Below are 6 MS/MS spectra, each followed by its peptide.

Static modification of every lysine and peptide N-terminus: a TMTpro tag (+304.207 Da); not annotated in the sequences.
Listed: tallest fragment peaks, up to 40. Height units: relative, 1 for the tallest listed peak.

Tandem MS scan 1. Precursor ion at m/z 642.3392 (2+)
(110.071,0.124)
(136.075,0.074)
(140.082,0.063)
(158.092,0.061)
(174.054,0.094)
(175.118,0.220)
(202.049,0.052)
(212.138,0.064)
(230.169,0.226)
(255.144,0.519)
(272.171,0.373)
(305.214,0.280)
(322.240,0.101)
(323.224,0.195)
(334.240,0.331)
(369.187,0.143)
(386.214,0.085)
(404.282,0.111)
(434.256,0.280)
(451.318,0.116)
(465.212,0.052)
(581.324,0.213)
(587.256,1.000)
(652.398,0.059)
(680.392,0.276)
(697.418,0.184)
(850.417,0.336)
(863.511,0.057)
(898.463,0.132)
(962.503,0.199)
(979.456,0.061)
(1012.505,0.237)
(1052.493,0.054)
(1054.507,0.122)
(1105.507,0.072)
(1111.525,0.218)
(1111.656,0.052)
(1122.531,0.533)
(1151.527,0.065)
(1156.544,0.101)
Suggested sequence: EFVW[+31.9898]NPR [probable]
Mods: dioxidation on W4
Molecular formula: C53[13C]7H87N13[15N]2O16
Calculated monoisotopic mass: 1282.6631 Da
Error: +0.6 ppm
Share of listed intensity explained: 57%
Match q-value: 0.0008
From protein: Sodium/potassium-transporting ATPase subunit beta-2 (Atp1b2, P14231)
Position in protein: 19-25
Organism: Mus musculus
Order not shown by the fragments: none
Fragment ions: 158.09 is y1-NH3, 175.12 is y1, 255.14 is y2-NH3, 272.17 is y2, 305.21 is whole tag, 369.19 is y3-NH3, 386.21 is y3, 434.26 is b1, 465.21 is int. FVW[+31.9898], 581.32 is b2, 587.26 is y4-NH3, 652.40 is a3, 680.39 is b3, 850.42 is y6, 898.46 is b4, 1012.51 is b5

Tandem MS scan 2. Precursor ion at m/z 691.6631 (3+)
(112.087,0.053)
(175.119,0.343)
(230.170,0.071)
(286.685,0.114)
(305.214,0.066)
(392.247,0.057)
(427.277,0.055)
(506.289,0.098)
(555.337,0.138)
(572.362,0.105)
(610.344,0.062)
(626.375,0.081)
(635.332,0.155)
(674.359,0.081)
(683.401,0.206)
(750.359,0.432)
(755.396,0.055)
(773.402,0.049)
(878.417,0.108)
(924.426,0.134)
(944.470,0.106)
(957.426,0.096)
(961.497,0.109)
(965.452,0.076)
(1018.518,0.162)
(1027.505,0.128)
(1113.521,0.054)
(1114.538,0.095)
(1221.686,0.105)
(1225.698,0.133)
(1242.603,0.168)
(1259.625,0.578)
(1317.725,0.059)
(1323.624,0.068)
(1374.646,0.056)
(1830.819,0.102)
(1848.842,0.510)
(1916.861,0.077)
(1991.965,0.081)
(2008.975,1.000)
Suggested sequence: SNEDQSM[+15.9949]GNW[+31.9898]QIRR [probable]
Mods: oxidation on M7 and dioxidation on W10
Molecular formula: C77[13C]7H134N26[15N]2O31S
Calculated monoisotopic mass: 2071.9666 Da
Error: +0.4 ppm
Share of listed intensity explained: 44%
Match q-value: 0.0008
From protein: Prelamin-A/C (Lmna, P48678)
Position in protein: 458-471
Organism: Mus musculus
Order not shown by the fragments: G8-W10, Q11-R13
Fragment ions: 112.09 is immonium R-NH3, 175.12 is y1, 286.69 is y4^2, 305.21 is whole tag, 392.25 is b1, 427.28 is y3-NH3, 506.29 is b2, 555.34 is y4-NH3, 572.36 is y4, 635.33 is b3, 750.36 is b4, 773.40 is y5-NH3, 878.42 is b5, 944.47 is y7-NH3, 961.50 is y7, 965.45 is b6, 1259.63 is y10-CH4SO, 1323.62 is y10, 1374.65 is y11-CH4SO

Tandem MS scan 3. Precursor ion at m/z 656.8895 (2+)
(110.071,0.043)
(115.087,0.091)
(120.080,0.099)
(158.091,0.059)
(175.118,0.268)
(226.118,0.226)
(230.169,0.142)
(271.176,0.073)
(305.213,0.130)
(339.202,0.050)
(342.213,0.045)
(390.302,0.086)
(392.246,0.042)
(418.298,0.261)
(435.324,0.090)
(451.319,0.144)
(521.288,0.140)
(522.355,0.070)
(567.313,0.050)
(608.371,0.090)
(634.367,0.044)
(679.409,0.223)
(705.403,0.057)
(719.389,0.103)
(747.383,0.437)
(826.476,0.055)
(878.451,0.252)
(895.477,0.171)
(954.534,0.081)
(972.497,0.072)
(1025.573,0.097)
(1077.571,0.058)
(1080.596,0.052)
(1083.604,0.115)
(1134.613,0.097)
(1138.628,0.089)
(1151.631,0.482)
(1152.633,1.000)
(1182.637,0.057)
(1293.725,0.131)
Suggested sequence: LW[+3.9949]AFQALR [probable]
Mods: oxidation to kynurenine on W2
Molecular formula: C56[13C]7H98N14[15N]2O14
Calculated monoisotopic mass: 1311.7624 Da
Error: +1.6 ppm
Share of listed intensity explained: 36%
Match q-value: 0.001
From protein: GDH/6PGL endoplasmic bifunctional protein (H6pd, Q8CFX1)
Position in protein: 291-298
Organism: Mus musculus
Order not shown by the fragments: none
Fragment ions: 120.08 is immonium F, 158.09 is y1-NH3, 175.12 is y1, 271.18 is y2-NH3, 305.21 is whole tag, 342.21 is y3-NH3, 390.30 is a1, 418.30 is b1, 608.37 is b2, 634.37 is y5, 679.41 is b3, 705.40 is y6, 826.48 is b4, 878.45 is y7-NH3, 895.48 is y7, 954.53 is b5, 1025.57 is b6

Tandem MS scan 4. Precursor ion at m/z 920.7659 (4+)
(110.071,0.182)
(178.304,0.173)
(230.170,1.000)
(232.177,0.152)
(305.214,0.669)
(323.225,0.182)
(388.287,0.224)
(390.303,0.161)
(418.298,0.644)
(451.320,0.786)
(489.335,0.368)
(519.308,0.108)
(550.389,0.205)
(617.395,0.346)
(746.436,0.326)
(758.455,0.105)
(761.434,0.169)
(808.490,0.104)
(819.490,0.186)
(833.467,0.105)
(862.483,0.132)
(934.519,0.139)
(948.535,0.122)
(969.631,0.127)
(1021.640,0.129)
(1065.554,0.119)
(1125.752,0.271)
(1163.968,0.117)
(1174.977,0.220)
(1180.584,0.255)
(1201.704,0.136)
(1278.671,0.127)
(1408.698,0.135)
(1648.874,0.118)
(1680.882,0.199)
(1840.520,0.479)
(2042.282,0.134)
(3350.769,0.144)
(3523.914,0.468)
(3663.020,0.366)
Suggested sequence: LAQESTMDVENDKQQLDEKLK picked at isotope +1 [confident]
Mods: only the fixed ones
Molecular formula: C134[13C]28H272N32[15N]8O52S
Calculated monoisotopic mass: 3678.0292 Da
Share of listed intensity explained: 45%
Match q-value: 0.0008
From protein: Myosin-1 (Myh1, Q5SX40)
Position in protein: 1068-1088
Organism: Mus musculus
Order not shown by the fragments: V9-E10, N11-D12, K13-D17, E18-L20
Fragment ions: 305.21 is whole tag, 390.30 is a1, 418.30 is b1, 451.32 is y1, 489.34 is b2, 617.40 is b3, 746.44 is b4, 833.47 is b5, 934.52 is b6, 1021.64 is y9^2, 1065.55 is b7, 1125.75 is y4, 1180.58 is b8, 1408.70 is b10, 2042.28 is y9

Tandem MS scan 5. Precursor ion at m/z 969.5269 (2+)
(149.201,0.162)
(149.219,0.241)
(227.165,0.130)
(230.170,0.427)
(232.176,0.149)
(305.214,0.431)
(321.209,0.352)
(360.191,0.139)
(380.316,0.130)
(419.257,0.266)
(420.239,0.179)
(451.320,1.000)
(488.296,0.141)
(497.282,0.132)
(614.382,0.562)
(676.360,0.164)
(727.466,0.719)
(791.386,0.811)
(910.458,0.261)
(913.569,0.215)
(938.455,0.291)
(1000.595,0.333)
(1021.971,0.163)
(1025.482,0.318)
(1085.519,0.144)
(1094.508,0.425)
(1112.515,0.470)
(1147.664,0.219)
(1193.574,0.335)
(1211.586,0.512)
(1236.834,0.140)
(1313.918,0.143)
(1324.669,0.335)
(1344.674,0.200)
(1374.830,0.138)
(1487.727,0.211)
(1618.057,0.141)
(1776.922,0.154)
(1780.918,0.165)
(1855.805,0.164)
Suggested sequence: NQEN[+0.9840]FSSVLYK [confident]
Mods: deamidation on N4
Molecular formula: C75[13C]14H138N16[15N]4O27
Calculated monoisotopic mass: 1937.0391 Da
Error: +0.1 ppm
Share of listed intensity explained: 68%
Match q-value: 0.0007
From protein: Nebulin (Neb, A0A571BF58)
Organism: Mus musculus
Order not shown by the fragments: Q2-E3
Fragment ions: 305.21 is whole tag, 419.26 is b1, 451.32 is y1, 614.38 is y2, 676.36 is b3, 727.47 is y3, 791.39 is b4, 910.46 is a5, 913.57 is y5, 938.46 is b5, 1000.60 is y6, 1025.48 is b6, 1094.51 is b7-H2O, 1112.52 is b7, 1147.66 is y7, 1193.57 is b8-H2O, 1211.59 is b8, 1324.67 is b9, 1487.73 is b10

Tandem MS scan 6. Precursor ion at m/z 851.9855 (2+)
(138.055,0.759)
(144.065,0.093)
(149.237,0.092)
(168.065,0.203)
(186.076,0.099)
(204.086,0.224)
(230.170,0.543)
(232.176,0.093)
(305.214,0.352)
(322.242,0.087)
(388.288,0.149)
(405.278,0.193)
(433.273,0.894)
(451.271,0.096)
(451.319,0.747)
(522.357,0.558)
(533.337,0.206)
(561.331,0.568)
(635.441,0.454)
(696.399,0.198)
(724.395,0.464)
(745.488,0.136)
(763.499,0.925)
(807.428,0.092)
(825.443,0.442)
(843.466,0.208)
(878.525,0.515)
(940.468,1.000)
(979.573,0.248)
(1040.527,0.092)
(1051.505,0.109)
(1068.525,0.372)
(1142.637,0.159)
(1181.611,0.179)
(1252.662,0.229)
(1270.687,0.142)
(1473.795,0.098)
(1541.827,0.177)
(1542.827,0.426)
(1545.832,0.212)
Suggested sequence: QQYTN[+0.9840]QLAK [confident]
Mods: deamidation on N5
Molecular formula: C63[13C]14H125N15[15N]4O23
Calculated monoisotopic mass: 1701.9547 Da
Error: +1.0 ppm
Share of listed intensity explained: 72%
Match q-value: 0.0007
From protein: Syntaxin-7 (Stx7, O70439)
Position in protein: 56-64
Organism: Mus musculus
Order not shown by the fragments: none
Fragment ions: 305.21 is whole tag, 405.28 is a1, 433.27 is b1, 451.32 is y1, 522.36 is y2, 533.34 is a2, 561.33 is b2, 635.44 is y3, 696.40 is a3, 724.40 is b3, 745.49 is y4-H2O, 763.50 is y4, 807.43 is b4-H2O, 825.44 is b4, 843.47 is p-NH3^2, 878.53 is y5, 940.47 is b5, 979.57 is y6, 1040.53 is a6, 1051.51 is b6-NH3, 1068.53 is b6, 1142.64 is y7, 1181.61 is b7, 1270.69 is y8

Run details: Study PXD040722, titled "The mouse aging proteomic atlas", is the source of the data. The sample was prepared from Mus musculus. Digested with trypsin. Spectrometer: Orbitrap Fusion Lumos.